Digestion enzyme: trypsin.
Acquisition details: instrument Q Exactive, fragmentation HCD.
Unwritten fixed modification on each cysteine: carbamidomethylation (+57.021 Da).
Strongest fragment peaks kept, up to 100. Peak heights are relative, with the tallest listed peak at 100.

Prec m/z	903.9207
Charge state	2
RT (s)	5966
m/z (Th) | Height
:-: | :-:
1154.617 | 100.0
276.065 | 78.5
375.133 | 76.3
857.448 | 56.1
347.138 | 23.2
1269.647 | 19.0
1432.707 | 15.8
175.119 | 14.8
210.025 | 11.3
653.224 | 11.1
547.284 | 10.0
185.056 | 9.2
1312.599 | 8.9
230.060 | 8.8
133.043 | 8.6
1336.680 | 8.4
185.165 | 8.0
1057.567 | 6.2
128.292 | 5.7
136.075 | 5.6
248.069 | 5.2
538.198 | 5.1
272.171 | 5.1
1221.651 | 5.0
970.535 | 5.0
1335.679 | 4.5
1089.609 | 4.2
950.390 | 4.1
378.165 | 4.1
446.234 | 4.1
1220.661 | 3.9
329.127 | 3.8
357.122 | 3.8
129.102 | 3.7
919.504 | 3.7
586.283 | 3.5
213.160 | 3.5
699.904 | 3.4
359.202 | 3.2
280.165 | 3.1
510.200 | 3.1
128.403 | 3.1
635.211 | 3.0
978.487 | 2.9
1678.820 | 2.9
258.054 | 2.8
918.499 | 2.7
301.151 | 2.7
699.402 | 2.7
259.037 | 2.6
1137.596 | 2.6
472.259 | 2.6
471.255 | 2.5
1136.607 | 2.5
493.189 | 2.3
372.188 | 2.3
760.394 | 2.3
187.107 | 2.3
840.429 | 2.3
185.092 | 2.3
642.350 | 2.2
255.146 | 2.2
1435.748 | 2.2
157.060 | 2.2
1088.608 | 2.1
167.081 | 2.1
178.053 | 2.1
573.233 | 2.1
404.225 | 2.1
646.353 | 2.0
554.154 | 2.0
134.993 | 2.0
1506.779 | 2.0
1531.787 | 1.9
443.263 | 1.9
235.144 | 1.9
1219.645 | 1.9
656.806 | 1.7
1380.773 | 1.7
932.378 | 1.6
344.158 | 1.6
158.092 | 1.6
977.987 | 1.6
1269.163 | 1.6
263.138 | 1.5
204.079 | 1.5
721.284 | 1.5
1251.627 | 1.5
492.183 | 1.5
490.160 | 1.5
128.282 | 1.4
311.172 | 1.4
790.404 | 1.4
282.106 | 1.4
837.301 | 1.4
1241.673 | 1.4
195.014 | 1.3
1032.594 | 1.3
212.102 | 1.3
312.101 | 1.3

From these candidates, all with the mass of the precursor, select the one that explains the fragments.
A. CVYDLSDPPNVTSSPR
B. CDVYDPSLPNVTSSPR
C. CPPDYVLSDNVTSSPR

Final answer: B, CDVYDPSLPNVTSSPR. Matched b and y ions: 11 for A, 20 for B and 7 for C.

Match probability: 0.99
Explained peaks: 133.043 -> a1; 136.075 -> imm(Y); 158.092 -> y1-NH3; 167.081 -> internal PS-H2O; 175.119 -> y1; 185.092 -> internal PS; 212.102 -> internal PN; 235.144 -> internal VY-CO; 248.069 -> a2; 255.146 -> y2-NH3; 258.054 -> b2-H2O; 263.138 -> internal VY; 272.171 -> y2; 276.065 -> b2; 311.172 -> internal PNV; 347.138 -> a3; 357.122 -> b3-H2O; 359.202 -> y3; 375.133 -> b3; 378.165 -> internal DVY; 446.234 -> y4; 510.200 -> a4; 538.198 -> b4; 547.284 -> y5; 635.211 -> b5-H2O; 646.353 -> y6; 653.224 -> b5; 760.394 -> y7; 837.301 -> b7; 840.429 -> y8-NH3; 857.448 -> y8; 932.378 -> b8-H2O; 950.390 -> b8; 970.535 -> y9; 1057.567 -> y10; 1136.607 -> y11-H2O; 1137.596 -> y11-NH3; 1154.617 -> y11; 1251.627 -> y12-H2O; 1269.647 -> y12; 1432.707 -> y13; 1531.787 -> y14
Likely also present: KGDAVDMGLSSQLVSAAR, 2+, precursor 902.97. Ions: 301.151 -> b3; 372.188 -> b4; 404.225 -> y4; 471.255 -> b5; 586.283 -> b6; 918.499 -> y9; 1088.608 -> y11; 1219.645 -> y12